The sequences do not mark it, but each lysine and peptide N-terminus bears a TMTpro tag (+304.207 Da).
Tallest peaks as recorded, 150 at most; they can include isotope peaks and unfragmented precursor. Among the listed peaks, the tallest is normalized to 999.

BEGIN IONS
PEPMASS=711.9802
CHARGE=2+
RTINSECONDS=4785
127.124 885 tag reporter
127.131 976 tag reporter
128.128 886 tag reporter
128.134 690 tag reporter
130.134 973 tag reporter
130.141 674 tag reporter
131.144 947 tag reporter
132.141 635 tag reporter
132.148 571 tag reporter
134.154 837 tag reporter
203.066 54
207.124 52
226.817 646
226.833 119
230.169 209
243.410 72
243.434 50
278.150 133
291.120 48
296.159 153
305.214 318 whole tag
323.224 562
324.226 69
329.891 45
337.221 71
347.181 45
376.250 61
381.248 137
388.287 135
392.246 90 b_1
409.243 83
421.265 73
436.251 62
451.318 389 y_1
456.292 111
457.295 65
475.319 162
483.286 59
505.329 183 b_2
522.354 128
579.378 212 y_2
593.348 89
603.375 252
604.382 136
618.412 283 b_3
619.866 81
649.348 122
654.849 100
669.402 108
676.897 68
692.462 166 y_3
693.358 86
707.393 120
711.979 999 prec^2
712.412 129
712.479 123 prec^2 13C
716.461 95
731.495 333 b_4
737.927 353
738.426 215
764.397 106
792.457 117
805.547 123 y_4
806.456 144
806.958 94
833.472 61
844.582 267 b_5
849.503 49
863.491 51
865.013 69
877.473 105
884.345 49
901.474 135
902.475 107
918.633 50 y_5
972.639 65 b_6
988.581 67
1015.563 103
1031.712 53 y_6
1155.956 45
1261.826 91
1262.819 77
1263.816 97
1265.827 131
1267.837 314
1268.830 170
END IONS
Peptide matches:
1. SLLLLQK, 99%
PTMs: only the fixed ones | Molecular formula: C54[13C]14H121N11[15N]4O16 | Calculated mass: 1421.9467 Da | Precursor error: -0.6 ppm | Matched intensity: 61% | Backbone bonds with an ion: 6 of 6 | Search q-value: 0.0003 | Order not fixed by the main ion series: none

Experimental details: Enzymatic digestion was performed using trypsin. Acquisition instrument: Orbitrap Fusion Lumos.